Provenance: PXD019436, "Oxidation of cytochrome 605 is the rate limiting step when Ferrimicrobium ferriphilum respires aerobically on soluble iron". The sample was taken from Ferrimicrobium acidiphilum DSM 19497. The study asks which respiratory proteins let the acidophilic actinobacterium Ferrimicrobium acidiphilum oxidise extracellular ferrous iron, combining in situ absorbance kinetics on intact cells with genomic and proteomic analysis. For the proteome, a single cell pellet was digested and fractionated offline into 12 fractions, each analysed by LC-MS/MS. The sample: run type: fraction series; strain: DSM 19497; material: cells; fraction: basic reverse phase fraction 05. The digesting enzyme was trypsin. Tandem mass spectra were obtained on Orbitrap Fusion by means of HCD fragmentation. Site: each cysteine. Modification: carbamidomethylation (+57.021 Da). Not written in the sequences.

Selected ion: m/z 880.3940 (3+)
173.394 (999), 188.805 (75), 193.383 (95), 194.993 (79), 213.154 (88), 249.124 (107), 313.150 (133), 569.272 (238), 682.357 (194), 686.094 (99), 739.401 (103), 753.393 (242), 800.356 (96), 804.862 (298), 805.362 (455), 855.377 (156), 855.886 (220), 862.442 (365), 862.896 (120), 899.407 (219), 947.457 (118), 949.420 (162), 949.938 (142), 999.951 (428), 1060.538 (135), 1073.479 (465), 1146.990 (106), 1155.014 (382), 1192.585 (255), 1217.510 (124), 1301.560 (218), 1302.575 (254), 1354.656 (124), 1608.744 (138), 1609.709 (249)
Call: GSSVYFTTSTPGSEETCESDIEKK
P(correct): 0.90
Competing matches: -
PTMs: only the fixed ones
Molecular formula: C110H171N27O46S
Theoretical neutral mass: 2638.1592 Da
Error: +0.4 ppm
Explained intensity: 35%
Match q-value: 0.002
Protein match: WD40-like Beta Propeller Repeat protein (FEAC_03170, A0A0D8FXK3)
Location: 88-111
Organism: Ferrimicrobium acidiphilum
Precursor neutral mass: 2638.160 Da
Residues whose order the peaks leave open: G1-V4, T8-S9, P11-K24
Explained peaks: 313.150 b4-H2O, 804.862 y14 2+, 805.362 y14 2+ 13C, 855.377 y15 2+, 855.886 y15 2+ 13C, 949.420 y17 2+, 999.951 y18 2+, 1073.479 y19 2+, 1155.014 y20 2+